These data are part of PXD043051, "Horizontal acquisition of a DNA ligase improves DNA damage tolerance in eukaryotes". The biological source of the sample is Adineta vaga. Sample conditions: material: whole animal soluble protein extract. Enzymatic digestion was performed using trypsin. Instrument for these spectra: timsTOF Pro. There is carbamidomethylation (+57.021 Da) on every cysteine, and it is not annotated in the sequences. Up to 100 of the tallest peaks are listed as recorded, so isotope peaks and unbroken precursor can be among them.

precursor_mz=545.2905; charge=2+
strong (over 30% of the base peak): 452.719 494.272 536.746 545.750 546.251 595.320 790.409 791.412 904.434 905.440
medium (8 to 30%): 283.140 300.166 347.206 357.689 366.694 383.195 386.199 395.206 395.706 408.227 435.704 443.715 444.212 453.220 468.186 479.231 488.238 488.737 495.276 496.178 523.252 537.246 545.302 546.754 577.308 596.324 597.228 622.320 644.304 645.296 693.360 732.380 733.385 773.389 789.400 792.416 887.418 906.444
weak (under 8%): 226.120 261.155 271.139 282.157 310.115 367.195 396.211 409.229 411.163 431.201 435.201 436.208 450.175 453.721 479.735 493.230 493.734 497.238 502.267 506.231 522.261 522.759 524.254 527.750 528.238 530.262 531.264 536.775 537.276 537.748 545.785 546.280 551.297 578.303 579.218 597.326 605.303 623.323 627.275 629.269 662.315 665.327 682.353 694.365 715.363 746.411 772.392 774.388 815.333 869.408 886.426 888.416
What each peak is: 226.120: b5-17^2, 261.155: y2, 282.157: b3-18, 283.140: b3-17, 300.166: b3, 383.195: internal PAVD, 408.227: y3, 409.229: y3 isotope, 506.231: y4-17, 523.252: y4, 524.254: y4 isotope, 530.262: internal PAVDF, 531.264: internal PAVDF isotope, 536.775: p-17^2, 537.276: p-17^2 isotope, 622.320: y5, 623.323: y5 isotope, 644.304: internal PAVDFN, 665.327: b7-17, 682.353: b7, 693.360: y6, 694.365: y6 isotope, 772.392: y7-18, 773.389: y7-17, 774.388: y7-17 isotope, 790.409: y7, 791.412: y7 isotope, 792.416: y7 2nd isotope, 887.418: y8-17, 888.416: y8-17 isotope
Interpretation: GKNPAVDFNK
Confidence in the match: 99%
Molecular formula: C48H76N14O15
Monoisotopic mass: 1088.5615 Da
Matched intensity: 28%
Bond coverage: 6 of 9
Neutral mass: 1088.566 Da
Residues the ladder does not order: G1-N3, N9-K10